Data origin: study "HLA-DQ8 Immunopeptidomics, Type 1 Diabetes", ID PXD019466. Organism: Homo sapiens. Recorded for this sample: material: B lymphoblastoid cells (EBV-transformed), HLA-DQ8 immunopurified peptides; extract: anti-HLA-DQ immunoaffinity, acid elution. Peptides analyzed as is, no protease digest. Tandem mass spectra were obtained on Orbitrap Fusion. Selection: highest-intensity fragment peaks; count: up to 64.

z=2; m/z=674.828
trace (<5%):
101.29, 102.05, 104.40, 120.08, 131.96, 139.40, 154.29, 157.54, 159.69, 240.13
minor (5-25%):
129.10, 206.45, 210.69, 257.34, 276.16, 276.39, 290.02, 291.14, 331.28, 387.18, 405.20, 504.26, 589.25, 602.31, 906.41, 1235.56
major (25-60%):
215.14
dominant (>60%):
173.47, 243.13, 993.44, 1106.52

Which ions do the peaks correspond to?
y10 (1106.52) | y9 (993.44) | b2 (243.13) | a2 (215.14) | y11 (1235.56) | y2 (276.16) | y3 (405.20) | y8 (906.41) | y4 (504.26) | immonium E (102.05)

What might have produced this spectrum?
IEISDASEVEKE - 99%

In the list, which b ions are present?
b2.

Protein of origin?
Interferon-induced GTP-binding protein Mx1 (MX1, P20591), residues 131 to 142.